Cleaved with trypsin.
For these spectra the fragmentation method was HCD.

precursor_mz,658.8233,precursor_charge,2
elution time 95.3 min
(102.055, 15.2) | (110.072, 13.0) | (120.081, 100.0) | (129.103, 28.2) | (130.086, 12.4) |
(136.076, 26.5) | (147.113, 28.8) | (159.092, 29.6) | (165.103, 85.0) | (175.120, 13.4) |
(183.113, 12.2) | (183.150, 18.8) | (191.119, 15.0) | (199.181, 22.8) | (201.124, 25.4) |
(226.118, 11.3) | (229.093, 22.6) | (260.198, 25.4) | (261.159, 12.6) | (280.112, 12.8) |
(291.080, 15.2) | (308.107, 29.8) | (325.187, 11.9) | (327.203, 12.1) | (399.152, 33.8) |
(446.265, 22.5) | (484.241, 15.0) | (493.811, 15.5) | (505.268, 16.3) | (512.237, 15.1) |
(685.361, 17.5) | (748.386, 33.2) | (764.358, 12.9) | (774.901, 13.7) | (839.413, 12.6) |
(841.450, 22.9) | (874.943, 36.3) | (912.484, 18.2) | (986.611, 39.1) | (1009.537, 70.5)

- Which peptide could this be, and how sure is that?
  FC[Carbamidomethyl]PAGVYEFVK
Reliability: near certain
Other possibilities: none close

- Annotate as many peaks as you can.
  * 102.06 = Imm-E
* 120.08 = Imm-F
* 129.10 = y1-H2O
* 130.09 = y1-NH3
* 136.08 = Imm-Y
* 147.11 = y1
* 226.12 = int(PAG)
* 280.11 = a2
* 308.11 = b2
* 325.19 = int(PAGV)
* 505.27 = y9²⁺
* 685.36 = y5
* 841.45 = y7
* 912.48 = y8
* 1009.54 = y9

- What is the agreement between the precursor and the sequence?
  The computed m/z is 658.8208; the error is therefore +3.8 ppm.